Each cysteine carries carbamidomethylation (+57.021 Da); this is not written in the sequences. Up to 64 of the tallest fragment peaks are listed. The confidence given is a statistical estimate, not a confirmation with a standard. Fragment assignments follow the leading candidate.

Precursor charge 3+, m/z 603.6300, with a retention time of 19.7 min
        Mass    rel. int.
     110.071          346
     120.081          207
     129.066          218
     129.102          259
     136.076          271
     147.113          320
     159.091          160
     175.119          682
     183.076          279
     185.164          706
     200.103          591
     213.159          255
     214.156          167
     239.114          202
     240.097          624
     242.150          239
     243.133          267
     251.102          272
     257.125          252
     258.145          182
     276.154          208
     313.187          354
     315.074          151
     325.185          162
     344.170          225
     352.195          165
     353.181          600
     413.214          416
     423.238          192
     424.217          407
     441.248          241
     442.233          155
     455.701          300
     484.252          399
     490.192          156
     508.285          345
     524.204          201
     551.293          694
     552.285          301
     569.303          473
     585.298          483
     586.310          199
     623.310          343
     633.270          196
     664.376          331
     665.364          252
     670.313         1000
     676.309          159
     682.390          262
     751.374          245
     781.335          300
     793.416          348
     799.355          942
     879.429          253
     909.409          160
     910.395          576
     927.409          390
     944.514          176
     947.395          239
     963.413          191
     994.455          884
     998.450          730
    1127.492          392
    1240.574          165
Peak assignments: 110.071 (imm(H)), 129.102 (y1-H2O), 147.113 (y1), 200.103 (internal AQ), 214.156 (internal QL-CO), 239.114 (b2-H2O), 240.097 (b2-NH3), 242.150 (internal QL), 243.133 (internal LE), 257.125 (b2), 258.145 (y2-H2O), 276.154 (y2), 313.187 (internal QLA), 352.195 (b3-H2O), 353.181 (b3-NH3), 413.214 (y3), 423.238 (b4-H2O), 424.217 (b4-NH3), 441.248 (b4), 455.701 (y8-NH3++), 484.252 (y4), 551.293 (b5-H2O), 552.285 (b5-NH3), 569.303 (b5), 664.376 (b6-H2O), 665.364 (b6-NH3), 670.313 (y6), 676.309 (y12-NH3++), 682.390 (b6), 781.335 (y7-H2O), 793.416 (b7-H2O), 799.355 (y7), 909.409 (y8-H2O), 910.395 (y8-NH3), 927.409 (y8), 998.450 (y9), 1127.492 (y10), 1240.574 (y11)
Assignment: QQLAQLEAQEGEAHEK 99%
PTMs: none; Chemical formula: C75H121N23O29; Precursor neutral mass: 1807.868 Da; Residues whose order the peaks leave open: L3-A4, G11-E12

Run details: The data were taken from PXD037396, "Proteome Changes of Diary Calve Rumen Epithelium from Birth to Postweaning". Species: Bos taurus. Proteolysis: trypsin. Acquisition details: instrument Q Exactive HF, fragmentation HCD.